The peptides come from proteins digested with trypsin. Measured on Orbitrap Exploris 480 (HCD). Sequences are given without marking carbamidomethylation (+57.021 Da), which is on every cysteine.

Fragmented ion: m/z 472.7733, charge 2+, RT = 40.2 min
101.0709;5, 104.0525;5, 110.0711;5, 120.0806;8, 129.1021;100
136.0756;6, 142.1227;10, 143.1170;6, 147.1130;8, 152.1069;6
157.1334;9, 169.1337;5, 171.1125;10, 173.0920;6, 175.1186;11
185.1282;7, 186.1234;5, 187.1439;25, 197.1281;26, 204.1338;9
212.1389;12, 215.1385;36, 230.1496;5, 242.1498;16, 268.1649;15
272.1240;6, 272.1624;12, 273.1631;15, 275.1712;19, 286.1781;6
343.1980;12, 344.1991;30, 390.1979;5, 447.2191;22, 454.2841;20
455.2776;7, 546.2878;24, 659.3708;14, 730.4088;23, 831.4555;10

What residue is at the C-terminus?
That is lysine (K).

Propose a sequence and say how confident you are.
LTALVGDAGK
Conf.: firm, 99%
Other contenders: n/a

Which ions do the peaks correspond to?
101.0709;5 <unassigned>, 104.0525;5 <unassigned>, 110.0711;5 <unassigned>, 120.0806;8 <unassigned>, 129.1021;100 <y_1-H2O>
136.0756;6 <unassigned>, 142.1227;10 <unassigned>, 143.1170;6 <unassigned>, 147.1130;8 <y_1>, 152.1069;6 <unassigned>
157.1334;9 <int AL-CO>, 169.1337;5 <unassigned>, 171.1125;10 <unassigned>, 173.0920;6 <int TA>, 175.1186;11 <unassigned>
185.1282;7 <int AL>, 186.1234;5 <y_2-H2O>, 187.1439;25 <a_2>, 197.1281;26 <b_2-H2O>, 204.1338;9 <y_2>
212.1389;12 <unassigned>, 215.1385;36 <b_2>, 230.1496;5 <unassigned>, 242.1498;16 <unassigned>, 268.1649;15 <b_3-H2O>
272.1240;6 <int VGD>, 272.1624;12 <unassigned>, 273.1631;15 <unassigned>, 275.1712;19 <y_3>, 286.1781;6 <b_3>
343.1980;12 <unassigned>, 344.1991;30 <unassigned>, 390.1979;5 <y_4>, 447.2191;22 <y_5>, 454.2841;20 <unassigned>
455.2776;7 <unassigned>, 546.2878;24 <y_6>, 659.3708;14 <y_7>, 730.4088;23 <y_8>, 831.4555;10 <y_9>

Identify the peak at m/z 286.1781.
m/z 286.1781 is due to b_3, that is, the first 3 residues (LTA), charge 1+.

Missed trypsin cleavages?
It has none.

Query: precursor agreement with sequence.
The theoretical value, m/z 472.7742, yields a relative error of -1.9 ppm.